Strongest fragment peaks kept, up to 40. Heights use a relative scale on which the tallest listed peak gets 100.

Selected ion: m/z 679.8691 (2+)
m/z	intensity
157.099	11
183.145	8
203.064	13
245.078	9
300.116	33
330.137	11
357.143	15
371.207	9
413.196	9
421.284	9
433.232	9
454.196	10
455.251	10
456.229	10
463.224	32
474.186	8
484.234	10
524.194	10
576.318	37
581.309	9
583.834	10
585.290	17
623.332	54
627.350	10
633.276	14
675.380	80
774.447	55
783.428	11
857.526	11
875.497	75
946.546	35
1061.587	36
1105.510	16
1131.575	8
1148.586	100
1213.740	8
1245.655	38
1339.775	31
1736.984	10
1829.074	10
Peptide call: LPSDATVVLNRSS
Assignment confidence: almost certain, 99%
Theoretical neutral mass: 1357.7201 Da
Error: +2.6 ppm
Share of listed intensity explained: 65%
Bond coverage: 10 of 12
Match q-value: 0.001
Protein: Lysosome-associated membrane glycoprotein 1 (LAMP1, P11279)
Position in protein: 67-79
Neutral mass: 1357.724 Da
Order not fixed by the main ion series: S3-D4, N10-R11
Peak assignments:
157.099	11	?
183.145	8	?
203.064	13	?
245.078	9	?
300.116	33	?
330.137	11	?
357.143	15	?
371.207	9	?
413.196	9	b4
421.284	9	?
433.232	9	?
454.196	10	?
455.251	10	?
456.229	10	?
463.224	32	y4
474.186	8	?
484.234	10	b5
524.194	10	?
576.318	37	y5
581.309	9	?
583.834	10	b11^2
585.290	17	b6
623.332	54	y12^2
627.350	10	b12^2
633.276	14	?
675.380	80	y6
774.447	55	y7
783.428	11	b8
857.526	11	?
875.497	75	y8
946.546	35	y9
1061.587	36	?
1105.510	16	?
1131.575	8	y11-NH3
1148.586	100	y11
1213.740	8	?
1245.655	38	y12
1339.775	31	?
1736.984	10	?
1829.074	10	?

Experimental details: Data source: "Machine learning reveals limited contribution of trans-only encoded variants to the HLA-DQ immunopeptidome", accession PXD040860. The sample was obtained from Homo sapiens. Experimental condition: run type: fraction series; strain: IHW09052; material: HLA-homozygous B lymphoblastoid cells; medium: RPMI with 15% fetal bovine serum and sodium pyruvate; extract: HLA-DQ-bound peptides (SPVL3 antibody affinity eluate); fraction: RP-HPLC fraction 19. No protease digestion was performed before the peptides were measured. Which instrument? TripleTOF 5600.